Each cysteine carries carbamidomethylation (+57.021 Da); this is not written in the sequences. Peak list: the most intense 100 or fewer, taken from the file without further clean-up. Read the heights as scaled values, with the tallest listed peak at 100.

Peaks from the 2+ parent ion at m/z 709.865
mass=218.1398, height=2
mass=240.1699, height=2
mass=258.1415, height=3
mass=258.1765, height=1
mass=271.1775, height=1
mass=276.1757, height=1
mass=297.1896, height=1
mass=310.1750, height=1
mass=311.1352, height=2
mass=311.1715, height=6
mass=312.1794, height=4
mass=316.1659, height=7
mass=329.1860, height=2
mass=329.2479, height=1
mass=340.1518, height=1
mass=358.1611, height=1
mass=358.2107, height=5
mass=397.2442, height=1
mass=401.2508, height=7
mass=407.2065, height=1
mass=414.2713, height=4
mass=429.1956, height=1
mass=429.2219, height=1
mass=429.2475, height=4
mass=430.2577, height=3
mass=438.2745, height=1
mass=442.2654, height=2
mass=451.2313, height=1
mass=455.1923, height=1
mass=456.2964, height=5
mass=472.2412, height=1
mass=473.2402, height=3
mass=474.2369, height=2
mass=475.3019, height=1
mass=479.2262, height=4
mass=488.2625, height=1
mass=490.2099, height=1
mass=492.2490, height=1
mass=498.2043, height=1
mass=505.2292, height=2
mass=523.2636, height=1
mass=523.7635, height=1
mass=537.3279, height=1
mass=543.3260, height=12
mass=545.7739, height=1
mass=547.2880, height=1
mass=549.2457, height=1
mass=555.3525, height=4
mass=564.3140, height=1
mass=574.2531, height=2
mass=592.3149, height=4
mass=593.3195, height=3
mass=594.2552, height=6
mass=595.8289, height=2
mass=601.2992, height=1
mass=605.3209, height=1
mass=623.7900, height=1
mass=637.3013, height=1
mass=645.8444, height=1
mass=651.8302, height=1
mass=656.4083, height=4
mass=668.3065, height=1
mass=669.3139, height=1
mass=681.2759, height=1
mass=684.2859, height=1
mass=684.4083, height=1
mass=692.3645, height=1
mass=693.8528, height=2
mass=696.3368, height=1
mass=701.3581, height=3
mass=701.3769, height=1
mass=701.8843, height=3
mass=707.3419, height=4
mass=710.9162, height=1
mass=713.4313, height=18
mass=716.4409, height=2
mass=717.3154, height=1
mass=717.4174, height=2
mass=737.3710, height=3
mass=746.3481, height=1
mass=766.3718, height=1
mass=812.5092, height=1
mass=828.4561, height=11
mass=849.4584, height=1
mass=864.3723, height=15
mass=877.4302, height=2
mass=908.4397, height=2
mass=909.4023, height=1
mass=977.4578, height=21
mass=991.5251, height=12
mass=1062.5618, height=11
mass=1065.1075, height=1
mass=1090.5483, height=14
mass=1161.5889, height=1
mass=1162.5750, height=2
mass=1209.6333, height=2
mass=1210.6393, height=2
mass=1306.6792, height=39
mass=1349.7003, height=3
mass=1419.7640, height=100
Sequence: GVTAIIFDEYYK
Conf.: firm
Modified residues: none; Order not fixed by the main ion series: G1-T3, D8-E9, Y11-K12
Assignments: {"977.4578": "y7", "864.3723": "y6", "1090.5483": "y8", "311.1715": "b4-H2O", "555.3525": "b6", "414.2713": "a5", "258.1415": "b3", "701.3581": "p-NH3++", "473.2402": "y3", "442.2654": "b5", "329.1860": "b4", "545.7739": "y8++", "717.3154": "y5", "1161.5889": "y9", "684.4083": "b7-H2O", "310.1750": "y2"}
Apparently also in the isolation window: LPFAYDGLSPALR/2 at m/z 710.38, with b3 358.2107, b4 429.2475, y4 456.2964, y5 543.3260, b5 592.3149, y6 656.4083, b6 707.3419, y7 713.4313, y8 828.4561, y9 991.5251, y10 1062.5618, y11 1209.6333, y12 1306.6792

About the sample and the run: Species of origin: Flavobacterium johnsoniae. Proteolysis: trypsin. MS used: timsTOF Pro.